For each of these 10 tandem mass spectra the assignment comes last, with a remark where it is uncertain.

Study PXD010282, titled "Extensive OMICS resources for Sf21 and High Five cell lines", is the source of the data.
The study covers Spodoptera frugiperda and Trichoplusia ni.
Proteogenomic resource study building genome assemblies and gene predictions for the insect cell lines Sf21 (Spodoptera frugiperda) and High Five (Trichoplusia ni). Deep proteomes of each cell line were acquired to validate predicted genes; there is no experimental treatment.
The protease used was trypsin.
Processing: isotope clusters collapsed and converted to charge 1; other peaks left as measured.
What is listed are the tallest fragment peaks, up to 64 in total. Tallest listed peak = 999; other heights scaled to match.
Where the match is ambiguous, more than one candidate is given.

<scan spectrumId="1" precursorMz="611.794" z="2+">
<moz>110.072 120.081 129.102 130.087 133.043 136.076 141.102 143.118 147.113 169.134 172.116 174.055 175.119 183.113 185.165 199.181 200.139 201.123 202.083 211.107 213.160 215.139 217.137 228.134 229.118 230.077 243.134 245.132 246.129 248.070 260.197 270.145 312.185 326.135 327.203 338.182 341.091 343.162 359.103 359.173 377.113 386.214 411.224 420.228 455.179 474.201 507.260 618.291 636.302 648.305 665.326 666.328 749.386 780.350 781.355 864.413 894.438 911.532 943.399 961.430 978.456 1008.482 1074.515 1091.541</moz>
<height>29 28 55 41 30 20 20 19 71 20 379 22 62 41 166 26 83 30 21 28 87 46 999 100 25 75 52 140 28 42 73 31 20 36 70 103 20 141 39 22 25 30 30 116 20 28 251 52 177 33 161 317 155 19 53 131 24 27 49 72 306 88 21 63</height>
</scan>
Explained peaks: y1 (147.11), y2 (260.20), y7 (864.41), y8 (978.46), y9 (1091.54), b2 (245.13), b3 (359.17), y1-H2O (129.10), y1-NH3 (130.09), y8-NH3 (961.43), y9-NH3 (1074.52), a2 (217.14), imm C(cam) (133.04)
Candidates:
#1 MLNC(+57.02)ELDSLK	probable, 85%
Molecular formula: C50H87N13O18S2
Source protein: Rho GTPase-activating protein conundrum isoform X1 (LOC113496446, A0A7E5VT40)
Protein positions: 1-10
Measured neutral mass: 1221.573 Da

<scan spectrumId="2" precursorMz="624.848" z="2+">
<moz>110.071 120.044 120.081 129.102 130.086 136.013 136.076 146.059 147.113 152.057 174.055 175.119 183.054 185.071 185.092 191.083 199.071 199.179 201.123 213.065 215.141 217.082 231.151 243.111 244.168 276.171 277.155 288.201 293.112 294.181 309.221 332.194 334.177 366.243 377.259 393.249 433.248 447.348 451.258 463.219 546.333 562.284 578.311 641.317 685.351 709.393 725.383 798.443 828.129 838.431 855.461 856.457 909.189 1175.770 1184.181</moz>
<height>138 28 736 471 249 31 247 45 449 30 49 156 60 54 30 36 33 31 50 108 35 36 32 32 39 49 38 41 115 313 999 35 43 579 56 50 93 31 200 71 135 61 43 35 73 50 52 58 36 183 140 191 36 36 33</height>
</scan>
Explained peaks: no assignments
Candidates: unidentified
Measured neutral mass: 1247.681 Da

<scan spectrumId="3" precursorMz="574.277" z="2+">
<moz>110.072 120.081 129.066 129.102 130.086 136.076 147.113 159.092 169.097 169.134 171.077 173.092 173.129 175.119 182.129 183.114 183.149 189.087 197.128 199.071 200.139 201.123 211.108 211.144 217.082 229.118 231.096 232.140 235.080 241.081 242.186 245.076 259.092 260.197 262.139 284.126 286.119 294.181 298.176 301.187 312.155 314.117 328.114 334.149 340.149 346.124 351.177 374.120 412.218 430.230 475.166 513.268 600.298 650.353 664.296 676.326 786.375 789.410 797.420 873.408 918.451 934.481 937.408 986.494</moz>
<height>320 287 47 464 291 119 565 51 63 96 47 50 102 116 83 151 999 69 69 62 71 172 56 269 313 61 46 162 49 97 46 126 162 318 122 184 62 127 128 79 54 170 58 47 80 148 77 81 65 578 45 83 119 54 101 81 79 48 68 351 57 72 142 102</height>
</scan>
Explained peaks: no assignments
Candidates: no confident match
Measured neutral mass: 1146.539 Da

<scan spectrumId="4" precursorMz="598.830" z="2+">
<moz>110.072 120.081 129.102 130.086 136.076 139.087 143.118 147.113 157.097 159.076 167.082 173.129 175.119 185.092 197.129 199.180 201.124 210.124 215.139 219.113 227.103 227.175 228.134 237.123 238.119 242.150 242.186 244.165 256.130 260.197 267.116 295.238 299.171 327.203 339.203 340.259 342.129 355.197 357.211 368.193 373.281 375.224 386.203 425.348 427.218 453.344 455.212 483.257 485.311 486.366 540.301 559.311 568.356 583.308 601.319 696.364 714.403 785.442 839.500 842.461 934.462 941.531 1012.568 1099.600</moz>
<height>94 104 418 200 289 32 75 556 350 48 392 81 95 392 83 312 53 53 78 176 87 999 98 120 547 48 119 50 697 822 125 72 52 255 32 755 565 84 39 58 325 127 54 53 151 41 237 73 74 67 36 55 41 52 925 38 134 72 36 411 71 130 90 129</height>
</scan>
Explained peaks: no assignments
Candidates: no confident match
Measured neutral mass: 1195.645 Da

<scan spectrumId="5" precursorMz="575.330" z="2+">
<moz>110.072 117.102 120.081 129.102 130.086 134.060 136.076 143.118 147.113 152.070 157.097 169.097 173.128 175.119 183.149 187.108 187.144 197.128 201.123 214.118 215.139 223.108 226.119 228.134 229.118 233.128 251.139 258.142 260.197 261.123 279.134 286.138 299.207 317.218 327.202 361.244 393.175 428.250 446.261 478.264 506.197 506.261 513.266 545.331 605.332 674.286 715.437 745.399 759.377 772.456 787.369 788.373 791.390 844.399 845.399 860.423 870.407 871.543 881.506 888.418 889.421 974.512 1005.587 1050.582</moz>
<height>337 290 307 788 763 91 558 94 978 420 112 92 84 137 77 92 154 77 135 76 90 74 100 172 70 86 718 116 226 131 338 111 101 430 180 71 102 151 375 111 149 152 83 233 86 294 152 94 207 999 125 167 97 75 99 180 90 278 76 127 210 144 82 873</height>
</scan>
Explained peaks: no assignments
Candidates: none found
Measured neutral mass: 1148.645 Da

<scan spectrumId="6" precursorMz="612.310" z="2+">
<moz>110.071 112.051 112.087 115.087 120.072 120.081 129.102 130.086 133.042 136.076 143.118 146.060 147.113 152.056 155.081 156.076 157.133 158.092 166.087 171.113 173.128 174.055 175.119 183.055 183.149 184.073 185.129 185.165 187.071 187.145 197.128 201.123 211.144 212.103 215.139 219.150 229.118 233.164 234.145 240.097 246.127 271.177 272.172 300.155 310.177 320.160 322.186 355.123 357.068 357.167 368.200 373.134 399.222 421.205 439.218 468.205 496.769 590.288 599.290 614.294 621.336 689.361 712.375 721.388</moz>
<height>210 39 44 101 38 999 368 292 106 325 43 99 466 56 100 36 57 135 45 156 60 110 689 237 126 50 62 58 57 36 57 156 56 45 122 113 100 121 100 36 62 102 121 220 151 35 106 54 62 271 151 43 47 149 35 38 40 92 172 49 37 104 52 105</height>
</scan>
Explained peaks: no assignments
Candidates: no peptide assigned
Measured neutral mass: 1222.605 Da

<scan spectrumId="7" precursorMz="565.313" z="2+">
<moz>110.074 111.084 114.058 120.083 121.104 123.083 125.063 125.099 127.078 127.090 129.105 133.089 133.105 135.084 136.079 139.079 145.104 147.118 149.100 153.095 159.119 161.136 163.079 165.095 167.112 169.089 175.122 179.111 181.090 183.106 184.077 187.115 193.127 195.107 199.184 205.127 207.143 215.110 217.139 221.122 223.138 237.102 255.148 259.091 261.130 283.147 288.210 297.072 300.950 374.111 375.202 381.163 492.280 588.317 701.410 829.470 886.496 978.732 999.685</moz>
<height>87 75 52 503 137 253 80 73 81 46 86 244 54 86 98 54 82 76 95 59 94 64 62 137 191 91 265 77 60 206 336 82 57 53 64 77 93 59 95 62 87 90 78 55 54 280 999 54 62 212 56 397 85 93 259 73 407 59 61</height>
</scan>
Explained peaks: y5 (588.32), y6 (701.41), y8 (886.50)
Candidates:
#1 SRQGLNGNKR	likely, 65%
Measured neutral mass: 1128.611 Da

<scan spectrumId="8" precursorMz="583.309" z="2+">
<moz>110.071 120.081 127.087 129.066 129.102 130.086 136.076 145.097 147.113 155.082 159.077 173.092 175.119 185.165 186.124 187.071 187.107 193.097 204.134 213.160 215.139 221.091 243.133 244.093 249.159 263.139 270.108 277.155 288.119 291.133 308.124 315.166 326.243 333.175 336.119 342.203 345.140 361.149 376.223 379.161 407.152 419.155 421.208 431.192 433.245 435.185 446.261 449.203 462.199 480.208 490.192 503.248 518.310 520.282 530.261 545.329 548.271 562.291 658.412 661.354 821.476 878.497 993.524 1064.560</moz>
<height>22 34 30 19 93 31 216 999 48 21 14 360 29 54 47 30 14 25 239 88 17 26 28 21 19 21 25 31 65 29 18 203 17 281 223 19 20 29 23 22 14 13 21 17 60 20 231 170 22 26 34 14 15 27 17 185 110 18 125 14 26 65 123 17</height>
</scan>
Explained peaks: y1 (147.11), y2 (204.13), y3 (333.18), y4 (446.26), y5 (545.33), y6 (658.41), y7 (821.48), y8 (878.50), y9 (993.52), y10 (1064.56), b2 (173.09), b3 (288.12), b4 (345.14), y1-H2O (129.10), y1-NH3 (130.09), y2-H2O (186.12), y2-NH3 (187.11), y3-H2O (315.17), b2-H2O (155.08), b3-H2O (270.11), b5-H2O (490.19), a2 (145.10), int(AD-CO) (159.08), int(IV-CO) (185.17), int(AD) (187.07), int(GY-CO) (193.10), int(IV) (213.16), int(IE-CO) (215.14), int(GY) (221.09), int(IE) (243.13), int(ADG) (244.09), int(YI-CO) (249.16), int(YI) (277.16), int(IVI) (326.24), int(DGY) (336.12), int(VIE) (342.20), int(YIV) (376.22), int(ADGY) (407.15), int(GYIV) (433.25), int(DGYI) (449.20), imm Y (136.08)
Candidates:
#1 TADGYIVIEGK	confident, 98%
Molecular formula: C52H84N12O18
Measured neutral mass: 1164.603 Da

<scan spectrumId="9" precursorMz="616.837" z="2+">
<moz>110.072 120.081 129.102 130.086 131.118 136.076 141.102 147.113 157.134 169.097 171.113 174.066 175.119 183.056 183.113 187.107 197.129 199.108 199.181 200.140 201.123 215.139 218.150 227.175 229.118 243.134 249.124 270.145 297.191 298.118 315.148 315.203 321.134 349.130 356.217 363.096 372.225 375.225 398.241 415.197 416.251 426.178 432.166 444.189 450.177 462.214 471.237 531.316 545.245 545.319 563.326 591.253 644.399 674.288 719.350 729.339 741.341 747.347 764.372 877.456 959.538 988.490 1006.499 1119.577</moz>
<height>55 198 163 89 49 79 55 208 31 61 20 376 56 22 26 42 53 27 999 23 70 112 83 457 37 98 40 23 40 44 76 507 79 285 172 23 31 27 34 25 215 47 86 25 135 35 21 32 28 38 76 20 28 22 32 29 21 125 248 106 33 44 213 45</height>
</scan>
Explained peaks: y1 (175.12), y7 (877.46), y8 (1006.50), y9 (1119.58), b2 (227.18), b3 (356.22), y8-H2O (988.49), a2 (199.18)
Candidates:
#1 ILEDVISKC(+57.02)R	likely, 70%
Measured neutral mass: 1231.659 Da

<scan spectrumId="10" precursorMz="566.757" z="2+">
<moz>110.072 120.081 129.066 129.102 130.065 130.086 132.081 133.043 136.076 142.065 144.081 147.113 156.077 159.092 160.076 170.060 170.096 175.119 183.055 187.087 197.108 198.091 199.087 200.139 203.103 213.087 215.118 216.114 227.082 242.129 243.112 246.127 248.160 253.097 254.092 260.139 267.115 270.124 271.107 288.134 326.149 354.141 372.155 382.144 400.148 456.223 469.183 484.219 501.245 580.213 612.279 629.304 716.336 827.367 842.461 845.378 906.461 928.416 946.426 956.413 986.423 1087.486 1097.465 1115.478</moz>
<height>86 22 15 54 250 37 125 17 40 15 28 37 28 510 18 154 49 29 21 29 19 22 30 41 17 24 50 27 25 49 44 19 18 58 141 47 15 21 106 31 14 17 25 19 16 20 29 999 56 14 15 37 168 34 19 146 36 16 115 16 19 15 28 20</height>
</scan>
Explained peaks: no assignments
Candidates: unassigned
Measured neutral mass: 1131.499 Da